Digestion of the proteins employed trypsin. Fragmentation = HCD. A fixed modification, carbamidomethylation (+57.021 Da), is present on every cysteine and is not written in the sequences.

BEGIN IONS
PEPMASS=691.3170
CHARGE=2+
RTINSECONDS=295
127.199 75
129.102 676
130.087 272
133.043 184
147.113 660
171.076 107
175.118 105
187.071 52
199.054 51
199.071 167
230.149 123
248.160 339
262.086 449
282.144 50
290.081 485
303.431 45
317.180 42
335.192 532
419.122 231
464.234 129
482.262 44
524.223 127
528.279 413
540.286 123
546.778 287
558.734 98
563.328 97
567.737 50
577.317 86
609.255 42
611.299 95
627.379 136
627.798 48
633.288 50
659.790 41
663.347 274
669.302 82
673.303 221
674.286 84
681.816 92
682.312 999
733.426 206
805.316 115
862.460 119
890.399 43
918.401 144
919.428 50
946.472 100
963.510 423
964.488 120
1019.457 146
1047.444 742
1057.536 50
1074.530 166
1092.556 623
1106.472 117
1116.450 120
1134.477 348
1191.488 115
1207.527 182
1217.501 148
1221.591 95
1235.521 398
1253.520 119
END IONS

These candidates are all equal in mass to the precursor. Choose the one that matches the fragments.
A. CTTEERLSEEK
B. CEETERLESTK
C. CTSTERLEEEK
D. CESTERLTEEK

The peptide is CEETERLESTK (B).

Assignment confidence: confident
Annotation:
- 147.113: y1
- 248.160: y2
- 335.192: y3
- 464.234: y4
- 577.317: y5
- 733.426: y6
- 862.460: y7
- 963.510: y8
- 482.262: y8^2+
- 1092.556: y9
- 546.778: y9^2+
- 1221.591: y10
- 611.299: y10^2+
- 290.081: b2
- 419.122: b3
- 805.316: b6
- 918.401: b7
- 1047.444: b8
- 524.223: b8^2+
- 1134.477: b9
- 567.737: b9^2+
- 1235.521: b10
- 129.102: y1-18
- 130.087: y1-17
- 230.149: y2-18
- 317.180: y3-18
- 946.472: y8-17
- 1074.530: y9-18
- 1116.450: b9-18
- 558.734: b9-18^2+
- 1217.501: b10-18
- 609.255: b10-18^2+
- 133.043: a1
- 262.086: a2
- 890.399: a7
- 1106.472: a9
- 1207.527: a10
- 682.312: parent-18^2+
- 528.279: int. ERLE